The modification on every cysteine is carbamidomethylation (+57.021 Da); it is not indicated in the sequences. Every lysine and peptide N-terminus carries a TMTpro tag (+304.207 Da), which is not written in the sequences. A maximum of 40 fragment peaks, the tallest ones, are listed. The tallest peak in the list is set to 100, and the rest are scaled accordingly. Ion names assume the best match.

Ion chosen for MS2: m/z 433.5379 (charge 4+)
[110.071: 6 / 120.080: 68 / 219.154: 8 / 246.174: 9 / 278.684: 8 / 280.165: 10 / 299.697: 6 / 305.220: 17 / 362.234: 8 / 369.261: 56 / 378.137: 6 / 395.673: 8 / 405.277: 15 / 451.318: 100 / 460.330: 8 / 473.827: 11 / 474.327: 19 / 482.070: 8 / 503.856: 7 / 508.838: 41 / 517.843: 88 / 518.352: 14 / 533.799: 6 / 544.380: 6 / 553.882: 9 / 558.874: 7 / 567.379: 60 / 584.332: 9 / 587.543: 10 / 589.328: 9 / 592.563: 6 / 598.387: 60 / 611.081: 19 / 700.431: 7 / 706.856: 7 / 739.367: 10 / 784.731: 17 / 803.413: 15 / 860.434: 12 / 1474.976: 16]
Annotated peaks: 451.318 is y1 | 598.387 is y2 | 299.697 is y2²⁺ | 369.261 is b1²⁺ | 474.327 is b3²⁺ | 517.843 is b4²⁺ | 567.379 is b5²⁺ | 508.838 is b4-H2O²⁺ | 120.080 is imm(F)
Proposed peptide: KPLSVFK (prob. 98%)
Chemical formula: C64[13C]21H142N12[15N]6O18 | Mass error: -3.0 ppm | Matched intensity: 62% | Cleavages seen: 5 of 6 | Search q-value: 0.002 | Protein's organism: Homo sapiens

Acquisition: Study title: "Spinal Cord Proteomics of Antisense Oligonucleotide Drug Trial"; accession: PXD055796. The sample is from Homo sapiens. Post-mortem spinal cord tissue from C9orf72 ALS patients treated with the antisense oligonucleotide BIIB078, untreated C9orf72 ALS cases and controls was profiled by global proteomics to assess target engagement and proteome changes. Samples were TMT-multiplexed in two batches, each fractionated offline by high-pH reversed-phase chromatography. The proteins underwent trypsin digestion. Instrument: Orbitrap Astral, HCD.